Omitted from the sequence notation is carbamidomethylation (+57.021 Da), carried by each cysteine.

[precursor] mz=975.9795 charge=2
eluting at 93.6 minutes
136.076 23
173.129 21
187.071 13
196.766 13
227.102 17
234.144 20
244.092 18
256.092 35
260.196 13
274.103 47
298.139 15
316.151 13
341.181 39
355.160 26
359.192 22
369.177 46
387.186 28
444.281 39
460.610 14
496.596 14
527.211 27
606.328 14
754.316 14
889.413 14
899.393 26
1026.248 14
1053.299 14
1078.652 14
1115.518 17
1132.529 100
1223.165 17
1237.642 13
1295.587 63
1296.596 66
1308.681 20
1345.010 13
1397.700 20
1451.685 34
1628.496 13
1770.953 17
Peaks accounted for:
234.14: y2
606.33: y5
1132.53: y10
1295.59: y11
1451.69: y13
187.07: b2
274.10: b3
387.19: b4
889.41: y8-NH3
256.09: b3-H2O
369.18: b4-H2O
359.19: a4
227.10: PE internal
298.14: DSL-H2O internal
316.15: DSL internal
355.16: PEQ internal
527.21: PEQGD internal
136.08: imm. Y
1296.60: y11 iso1
Best hit: ADSLIGVYPEQGDCVISK
Confidence in the match: 90%
Modified residues: only the fixed ones; Chemical formula: C84H135N21O30S; Monoisotopic mass: 1949.9404 Da; Bond coverage: 8 of 17; Residues the ladder does not order: A1-D2, G6-V7, P9-D13, C14-I16, S17-K18

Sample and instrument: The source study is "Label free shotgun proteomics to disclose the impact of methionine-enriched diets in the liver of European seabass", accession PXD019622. organism=Dicentrarchus labrax. Experimental condition: material: liver; time: 85 days of feeding. The enzyme used for digestion was trypsin. For these measurements the instrument was Q Exactive.